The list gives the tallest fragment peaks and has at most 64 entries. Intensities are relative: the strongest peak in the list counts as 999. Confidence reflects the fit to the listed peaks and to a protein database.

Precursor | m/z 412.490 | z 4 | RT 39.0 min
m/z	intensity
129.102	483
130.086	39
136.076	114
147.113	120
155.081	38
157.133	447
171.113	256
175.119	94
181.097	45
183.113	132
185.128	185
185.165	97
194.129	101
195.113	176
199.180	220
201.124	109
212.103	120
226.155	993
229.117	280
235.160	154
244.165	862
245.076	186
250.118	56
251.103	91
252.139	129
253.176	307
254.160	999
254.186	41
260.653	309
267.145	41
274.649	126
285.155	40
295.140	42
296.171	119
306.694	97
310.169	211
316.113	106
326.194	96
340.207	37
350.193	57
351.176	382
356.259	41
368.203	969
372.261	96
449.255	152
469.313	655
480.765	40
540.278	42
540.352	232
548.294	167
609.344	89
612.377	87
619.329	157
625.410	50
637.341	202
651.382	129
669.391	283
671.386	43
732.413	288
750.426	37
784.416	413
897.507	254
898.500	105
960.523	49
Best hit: RPNPTAILDEAPKPK (fairly confident, 90%)
Cleavages seen: 11 of 14 | Species: Homo sapiens | Order taken from the database: R1-P2, P4-A6
Ions assigned: 254.160 is b2, 226.155 is y2-H2O, 368.203 is b3, 244.165 is y2, 469.313 is y4, 129.102 is y1-H2O, 157.133 is int(AI-CO), 784.416 is y7, 351.176 is b3-NH3, 732.413 is b7-H2O, 669.391 is y6, 229.117 is int(LD), 897.507 is y8, 540.352 is y5, 310.169 is b6-H2O++, 637.341 is b6, 245.076 is int(DE), 185.128 is int(AI), 548.294 is b5-H2O, 619.329 is b6-H2O, 235.160 is y4++, 449.255 is y8++, 651.382 is y6-H2O, 274.649 is b5-H2O++, 212.103 is int(PN), 147.113 is y1, 201.124 is int(LD-CO), 316.113 is int(DEA), 326.194 is y6-H2O++, 372.261 is y3, 609.344 is a6, 350.193 is b3-H2O, 960.523 is b9-H2O, 480.765 is b9-H2O++, 130.086 is y1-NH3, 340.207 is a3, 750.426 is b7

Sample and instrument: The analysed material came from Homo sapiens. The fragments were produced by HCD.